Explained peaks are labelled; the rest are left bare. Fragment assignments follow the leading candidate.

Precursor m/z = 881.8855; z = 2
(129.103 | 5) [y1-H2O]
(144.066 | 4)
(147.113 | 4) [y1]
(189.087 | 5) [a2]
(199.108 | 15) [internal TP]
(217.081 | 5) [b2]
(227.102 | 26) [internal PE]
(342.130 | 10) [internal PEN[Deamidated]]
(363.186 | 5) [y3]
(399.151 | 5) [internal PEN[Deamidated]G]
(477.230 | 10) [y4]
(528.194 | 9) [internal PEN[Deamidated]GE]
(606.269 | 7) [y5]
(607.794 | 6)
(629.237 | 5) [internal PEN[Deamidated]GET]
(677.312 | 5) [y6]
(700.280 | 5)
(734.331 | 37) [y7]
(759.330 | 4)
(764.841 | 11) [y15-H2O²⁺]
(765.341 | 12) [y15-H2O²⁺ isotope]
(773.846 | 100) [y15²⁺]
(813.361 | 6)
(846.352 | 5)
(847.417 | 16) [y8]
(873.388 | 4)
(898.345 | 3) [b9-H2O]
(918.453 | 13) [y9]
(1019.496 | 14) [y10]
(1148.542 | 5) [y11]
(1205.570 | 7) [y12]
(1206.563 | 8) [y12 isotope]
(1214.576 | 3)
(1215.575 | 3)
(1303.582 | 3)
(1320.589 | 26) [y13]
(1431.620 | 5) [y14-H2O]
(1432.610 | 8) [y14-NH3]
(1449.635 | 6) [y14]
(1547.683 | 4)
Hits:
#1 DTPEN[Deamidated]GETAIGAENSEK [99%]
Formula: C70H111N19O34; Precursor mass error: +1.3 ppm; Share of listed intensity explained: 89%; Cleavages seen: 14 of 16; Protein's organism: Homo sapiens

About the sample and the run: Sample origin: Homo sapiens. The sample: strain: LoVo. Digestion enzyme: trypsin. The data were collected using HCD fragmentation.